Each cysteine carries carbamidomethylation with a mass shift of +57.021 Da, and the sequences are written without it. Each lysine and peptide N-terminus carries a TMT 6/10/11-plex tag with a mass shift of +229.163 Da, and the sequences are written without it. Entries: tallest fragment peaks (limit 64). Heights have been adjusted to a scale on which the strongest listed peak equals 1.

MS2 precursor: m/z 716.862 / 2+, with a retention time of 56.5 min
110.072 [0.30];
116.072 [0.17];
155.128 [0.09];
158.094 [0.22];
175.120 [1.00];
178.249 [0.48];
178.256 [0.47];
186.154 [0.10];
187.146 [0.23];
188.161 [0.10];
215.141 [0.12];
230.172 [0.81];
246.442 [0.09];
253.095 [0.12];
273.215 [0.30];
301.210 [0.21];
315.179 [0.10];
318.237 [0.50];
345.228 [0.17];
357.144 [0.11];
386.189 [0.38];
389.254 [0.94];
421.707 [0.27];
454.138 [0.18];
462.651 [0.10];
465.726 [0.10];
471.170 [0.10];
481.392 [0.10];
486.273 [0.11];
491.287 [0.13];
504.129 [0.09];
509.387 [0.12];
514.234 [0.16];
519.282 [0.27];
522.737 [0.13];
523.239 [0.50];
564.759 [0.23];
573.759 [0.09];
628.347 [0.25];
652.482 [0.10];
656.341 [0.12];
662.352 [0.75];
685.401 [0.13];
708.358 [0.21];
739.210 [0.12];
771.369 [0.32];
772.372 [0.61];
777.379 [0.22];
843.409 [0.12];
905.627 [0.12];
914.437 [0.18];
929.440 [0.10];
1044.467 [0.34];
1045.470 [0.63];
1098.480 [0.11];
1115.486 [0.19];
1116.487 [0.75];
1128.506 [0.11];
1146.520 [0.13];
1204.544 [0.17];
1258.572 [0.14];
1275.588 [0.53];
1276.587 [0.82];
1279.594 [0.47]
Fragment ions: y1 = 175.120, y3 = 389.254, y6 = 662.352, y7 = 777.379, y8 = 914.437, b1 = 301.210, b2 = 519.282, b3 = 656.341, b4 = 771.369, b5^2 = 421.707, b6 = 929.440, b7 = 1044.467, b7^2 = 522.737, y1-NH3 = 158.094, y4-H2O = 486.273, y9-NH3 = 1115.486, a1 = 273.215, a2 = 491.287, a3 = 628.347, immonium H = 110.072, cleaved tag = 230.172
Peptide: AW(diox)HDASDTIR (confidence 90%)
Modifications: dioxidation on W2; Elemental formula: C58[13C]4H94N17[15N]O21; Theoretical neutral mass: 1431.6945 Da; Explained intensity: 41%; Bonds covered: 8 of 9; Protein: Alkyl hydroperoxide reductase C (Dhaf_0476, B8FTZ4); Organism: Desulfitobacterium hafniense; Measured neutral mass: 1431.709 Da; Order not shown by the fragments: T8-I9

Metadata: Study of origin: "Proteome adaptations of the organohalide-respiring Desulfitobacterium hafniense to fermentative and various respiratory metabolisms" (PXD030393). Biological source: Desulfitobacterium hafniense DCB-2. Recorded for this sample: strain: DCB-2; material: cells; extract: OFF-Gel peptide fraction; fraction: 04. Digestion protease: trypsin. Acquisition details: instrument Orbitrap Fusion Lumos, fragmentation HCD.